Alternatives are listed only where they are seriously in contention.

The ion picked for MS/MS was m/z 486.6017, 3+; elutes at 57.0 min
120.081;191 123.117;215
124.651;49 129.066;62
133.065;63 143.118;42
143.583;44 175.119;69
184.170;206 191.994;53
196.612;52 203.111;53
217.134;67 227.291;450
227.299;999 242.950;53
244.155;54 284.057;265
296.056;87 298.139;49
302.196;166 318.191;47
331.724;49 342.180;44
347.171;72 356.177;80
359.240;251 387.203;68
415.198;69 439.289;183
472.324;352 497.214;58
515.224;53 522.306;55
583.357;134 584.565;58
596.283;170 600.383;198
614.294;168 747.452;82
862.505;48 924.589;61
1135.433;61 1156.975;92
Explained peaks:
mz,ion
175.119,y1 +R
359.240,y3 +LA
472.324,y4 +L
600.383,y5 +Q
747.452,y6 +F
515.224,b4
614.294,b5 +V
356.177,b6++ +P
583.357,y5-NH3
497.214,b4-H2O
596.283,b5-H2O
347.171,b6-H2O++
120.081,immonium F
Candidates, best first:
* EFHTVPFQLLAR (0.99)
Modified residues: none
Precursor error: +0.4 ppm
Matched intensity: 33%
Cleavages seen: 7 of 11
Measured neutral mass: 1456.783 Da
Order taken from the database: E1-T4, L10-A11

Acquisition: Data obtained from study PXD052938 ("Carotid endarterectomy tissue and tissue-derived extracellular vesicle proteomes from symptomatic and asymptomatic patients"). The biological source of the sample is Homo sapiens. Enzymatic digestion was performed using trypsin. Setup: Orbitrap Exploris 480, HCD.